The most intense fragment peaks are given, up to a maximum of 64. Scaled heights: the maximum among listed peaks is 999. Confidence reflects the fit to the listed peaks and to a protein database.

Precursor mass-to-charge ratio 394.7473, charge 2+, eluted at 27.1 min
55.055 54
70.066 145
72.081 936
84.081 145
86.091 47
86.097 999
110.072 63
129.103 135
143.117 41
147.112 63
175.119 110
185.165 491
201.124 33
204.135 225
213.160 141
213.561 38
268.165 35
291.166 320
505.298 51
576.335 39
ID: VLATISGK, almost certain, 99%
Mass error: -0.4 ppm
Matched intensity: 87%
Backbone bonds with an ion: 5 of 7
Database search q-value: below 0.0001
Precursor neutral mass: 787.480 Da
Residues whose order the peaks leave open: V1-L2, T4-I5
Assigned peaks:
147.11,y1+
204.14,y2+
291.17,y3+
505.30,y5+
576.34,y6+
213.16,b2+
129.10,y1-H2O+
185.17,a2+
201.12,IS internal
72.08,imm. V
84.08,imm. K-NH3
86.10,imm. L/I

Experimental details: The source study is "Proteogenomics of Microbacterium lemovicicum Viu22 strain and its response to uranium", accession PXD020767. This one is from Microbacterium sp. LEw-1055. Proteins separated by SDS-PAGE, bands sliced and digested with trypsin; peptides analysed by nanoLC-MS/MS on a Q Exactive HF with a 180-min gradient. The sample: strain: Viu22. The protease used was trypsin. Data acquired on Q Exactive HF.